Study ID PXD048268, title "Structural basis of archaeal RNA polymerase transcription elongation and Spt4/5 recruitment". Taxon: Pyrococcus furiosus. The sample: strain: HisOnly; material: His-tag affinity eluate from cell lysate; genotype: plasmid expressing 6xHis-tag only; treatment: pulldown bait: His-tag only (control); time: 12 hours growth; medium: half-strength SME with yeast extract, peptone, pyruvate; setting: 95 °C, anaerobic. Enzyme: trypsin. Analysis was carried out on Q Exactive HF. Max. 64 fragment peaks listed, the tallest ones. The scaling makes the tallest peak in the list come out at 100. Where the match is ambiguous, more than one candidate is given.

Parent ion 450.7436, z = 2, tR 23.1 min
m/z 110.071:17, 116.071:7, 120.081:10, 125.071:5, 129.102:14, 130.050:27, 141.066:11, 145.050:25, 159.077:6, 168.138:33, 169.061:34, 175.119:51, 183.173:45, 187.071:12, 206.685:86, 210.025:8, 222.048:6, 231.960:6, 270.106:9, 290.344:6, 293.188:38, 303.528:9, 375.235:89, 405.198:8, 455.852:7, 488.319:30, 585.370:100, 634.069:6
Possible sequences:
#1 EGEPISIR (prob. 99%)
Modifications: none
Chemical formula: C38H65N11O14
Calculated monoisotopic mass: 899.4712 Da
Share of listed intensity explained: 51%
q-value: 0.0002
Observed mass: 899.473 Da
Peak identities: 175.119 -> y1 +R | 375.235 -> y3 +SI | 488.319 -> y4 +I | 585.370 -> y5 +P | 293.188 -> y5^2 | 187.071 -> b2 +EG | 169.061 -> b2-H2O | 159.077 -> a2